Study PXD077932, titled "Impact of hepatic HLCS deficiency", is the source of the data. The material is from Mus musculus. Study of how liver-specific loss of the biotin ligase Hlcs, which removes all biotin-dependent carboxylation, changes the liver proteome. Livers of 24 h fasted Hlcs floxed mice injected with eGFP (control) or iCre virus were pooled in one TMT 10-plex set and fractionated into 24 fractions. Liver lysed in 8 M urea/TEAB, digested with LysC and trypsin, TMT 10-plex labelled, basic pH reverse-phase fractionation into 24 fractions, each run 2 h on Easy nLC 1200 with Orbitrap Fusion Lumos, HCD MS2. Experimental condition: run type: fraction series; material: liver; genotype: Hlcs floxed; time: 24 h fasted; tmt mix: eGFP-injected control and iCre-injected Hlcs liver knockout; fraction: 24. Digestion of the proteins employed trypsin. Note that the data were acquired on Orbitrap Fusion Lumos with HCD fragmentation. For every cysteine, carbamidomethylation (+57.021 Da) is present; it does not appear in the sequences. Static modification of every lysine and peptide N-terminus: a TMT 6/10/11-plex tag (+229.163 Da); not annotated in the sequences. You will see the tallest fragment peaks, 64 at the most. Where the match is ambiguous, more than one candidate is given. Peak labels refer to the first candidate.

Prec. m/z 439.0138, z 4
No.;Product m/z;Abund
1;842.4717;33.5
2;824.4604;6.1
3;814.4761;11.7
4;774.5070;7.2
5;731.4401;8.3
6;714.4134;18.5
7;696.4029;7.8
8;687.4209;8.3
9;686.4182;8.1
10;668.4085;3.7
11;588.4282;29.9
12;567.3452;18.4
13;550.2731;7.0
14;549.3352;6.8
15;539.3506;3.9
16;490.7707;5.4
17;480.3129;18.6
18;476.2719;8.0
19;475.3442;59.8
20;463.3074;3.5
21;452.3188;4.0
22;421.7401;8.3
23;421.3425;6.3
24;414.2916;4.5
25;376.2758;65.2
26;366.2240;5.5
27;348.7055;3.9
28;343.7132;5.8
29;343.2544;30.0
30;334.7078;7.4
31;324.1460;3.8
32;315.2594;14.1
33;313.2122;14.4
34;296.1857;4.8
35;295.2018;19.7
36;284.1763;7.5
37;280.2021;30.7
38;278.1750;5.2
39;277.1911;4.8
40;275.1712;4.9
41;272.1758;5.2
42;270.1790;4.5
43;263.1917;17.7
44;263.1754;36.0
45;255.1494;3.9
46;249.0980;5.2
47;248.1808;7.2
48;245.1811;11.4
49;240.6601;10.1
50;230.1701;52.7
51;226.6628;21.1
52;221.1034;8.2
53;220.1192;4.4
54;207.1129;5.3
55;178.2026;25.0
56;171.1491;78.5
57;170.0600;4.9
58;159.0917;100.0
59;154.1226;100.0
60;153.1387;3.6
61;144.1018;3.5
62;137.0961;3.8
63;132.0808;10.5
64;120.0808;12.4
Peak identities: 376.2758 y1+ +K, 475.3442 y2+ +V, 588.4282 y3+ +L, 774.5070 y4+ +W, 343.2544 b1+ +L, 480.3129 b2+ +H, 240.6601 b2++, 567.3452 b3+ +S, 284.1763 b3++, 714.4134 b4+ +F, 842.4717 b5+ +Q, 421.7401 b5++, 549.3352 b3-H2O+, 275.1712 b3-H2O++, 696.4029 b4-H2O+, 348.7055 b4-H2O++, 824.4604 b5-H2O+, 315.2594 a1+, 452.3188 a2+, 539.3506 a3+, 686.4182 a4+, 814.4761 a5+, 324.1460 internal-HW, 120.0808 imm F, 159.0917 imm W, 230.1701 cleaved tag
Top candidate: LHSFQHWLVK
Estimated probability: 99%
Mods: only the fixed ones
Elemental formula: C79[13C]8H131N19[15N]2O17
Calculated mass: 1752.0241 Da
Explained intensity: 52%
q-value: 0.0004
Residues the ladder does not order: none